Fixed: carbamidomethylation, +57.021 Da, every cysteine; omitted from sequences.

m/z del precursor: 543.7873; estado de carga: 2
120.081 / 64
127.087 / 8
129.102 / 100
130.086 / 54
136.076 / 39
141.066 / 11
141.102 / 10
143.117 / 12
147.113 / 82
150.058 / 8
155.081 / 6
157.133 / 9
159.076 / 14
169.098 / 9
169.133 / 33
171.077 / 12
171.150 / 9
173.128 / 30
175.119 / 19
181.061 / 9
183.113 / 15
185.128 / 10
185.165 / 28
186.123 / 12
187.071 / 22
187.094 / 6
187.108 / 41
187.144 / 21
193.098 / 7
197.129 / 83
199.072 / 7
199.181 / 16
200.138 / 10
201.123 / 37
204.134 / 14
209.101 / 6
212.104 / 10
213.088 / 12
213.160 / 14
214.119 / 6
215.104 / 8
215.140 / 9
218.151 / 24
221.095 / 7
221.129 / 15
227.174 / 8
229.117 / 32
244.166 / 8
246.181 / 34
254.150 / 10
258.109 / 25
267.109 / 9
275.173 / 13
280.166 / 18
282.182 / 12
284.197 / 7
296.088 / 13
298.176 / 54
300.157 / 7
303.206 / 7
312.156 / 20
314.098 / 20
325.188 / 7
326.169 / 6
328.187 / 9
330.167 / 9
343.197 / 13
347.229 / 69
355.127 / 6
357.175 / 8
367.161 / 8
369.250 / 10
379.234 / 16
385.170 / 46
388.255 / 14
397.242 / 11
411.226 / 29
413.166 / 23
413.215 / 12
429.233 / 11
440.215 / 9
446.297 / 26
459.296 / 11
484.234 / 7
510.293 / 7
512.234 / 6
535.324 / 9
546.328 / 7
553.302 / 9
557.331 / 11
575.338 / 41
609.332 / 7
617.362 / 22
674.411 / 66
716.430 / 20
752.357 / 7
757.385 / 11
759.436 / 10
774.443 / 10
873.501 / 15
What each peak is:
ion	m/z
y1	147.113
y2	246.181
y3	347.229
y4	446.297
y5	575.338
y6	674.411
b2	199.072
b3	314.098
b4	413.166
b5	512.234
y1-H2O	129.102
y1-NH3	130.086
y5-H2O	557.331
b2-H2O	181.061
b3-H2O	296.088
a2	171.077
a4	385.170
internal EVT-H2O	312.156
internal VVE	328.187
internal EVT	330.167
internal VEVT	429.233
Candidate: (-17.03)-QSDVVEVTVK
Probability: 0.99
Modifications: cyclisation to pyroglutamate on the N-terminus
Formula: C47H79N11O18
Calculated mass: 1085.5605 Da
Mass error: -0.4 ppm
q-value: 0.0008
Order not shown by the fragments: Q1-S2

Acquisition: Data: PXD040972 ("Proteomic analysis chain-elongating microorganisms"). The sample: organism: Clostridium kluyveri-dominated enrichment culture; material: cell pellet; medium: mineral medium. Proteins were proteolysed with trypsin. Instrument used: Q Exactive. Fragmentation used: HCD.